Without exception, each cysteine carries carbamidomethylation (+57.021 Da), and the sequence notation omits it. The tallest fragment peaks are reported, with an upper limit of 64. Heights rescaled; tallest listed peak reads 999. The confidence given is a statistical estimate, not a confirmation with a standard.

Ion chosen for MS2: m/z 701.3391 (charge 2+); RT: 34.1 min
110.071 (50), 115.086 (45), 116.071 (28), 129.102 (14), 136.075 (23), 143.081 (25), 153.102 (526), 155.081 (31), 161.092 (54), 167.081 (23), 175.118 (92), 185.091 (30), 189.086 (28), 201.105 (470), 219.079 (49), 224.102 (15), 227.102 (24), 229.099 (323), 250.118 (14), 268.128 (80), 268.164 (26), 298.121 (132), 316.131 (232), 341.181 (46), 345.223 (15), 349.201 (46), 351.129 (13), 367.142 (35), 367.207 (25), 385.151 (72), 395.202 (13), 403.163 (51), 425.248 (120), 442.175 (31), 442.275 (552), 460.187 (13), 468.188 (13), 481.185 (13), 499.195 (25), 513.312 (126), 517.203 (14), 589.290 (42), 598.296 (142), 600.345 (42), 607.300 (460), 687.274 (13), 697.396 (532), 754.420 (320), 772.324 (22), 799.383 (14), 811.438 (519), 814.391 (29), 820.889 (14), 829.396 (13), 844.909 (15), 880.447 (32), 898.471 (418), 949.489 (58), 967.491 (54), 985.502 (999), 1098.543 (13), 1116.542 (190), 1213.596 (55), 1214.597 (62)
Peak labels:
  175.118 y1 +R
  345.223 y3 +GL
  442.275 y4 +P
  513.312 y5 +A
  600.345 y6 +S
  697.396 y7 +P
  349.201 y7 2+
  754.420 y8 +G
  811.438 y9 +G
  898.471 y10 +S
  985.502 y11 +S
  1116.542 y12 +M
  1213.596 y13 +P
  607.300 y13 2+
  189.086 b2 +TS
  425.248 y4-NH3
  967.491 y11-H2O
  598.296 y13-H2O 2+
  268.128 b3-H2O
  687.274 b8-H2O
  161.092 a2
  155.081 GP internal
  167.081 SP-H2O internal
  185.091 SP internal
  201.105 PM-CO internal
  219.079 MS internal
  229.099 PM internal
  268.164 PGL internal
  298.121 SPM-H2O internal
  316.131 SPM internal
  403.163 SPMS internal
  460.187 PMSSG internal
  517.203 PMSSGG internal
  1214.597 y13 13C
Possible identities:
1. TSPMSSGGPSAPGLR, 99%
PTMs: none
Formula: C57H96N18O21S
Precursor mass error: -5.8 ppm
Protein: Sex comb on midleg-like protein 4 (SCML4, Q8N228)
Organism: Homo sapiens
Neutral mass: 1400.664 Da

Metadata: The origin of the sample is Homo sapiens. Digestion was done with trypsin. These are HCD spectra.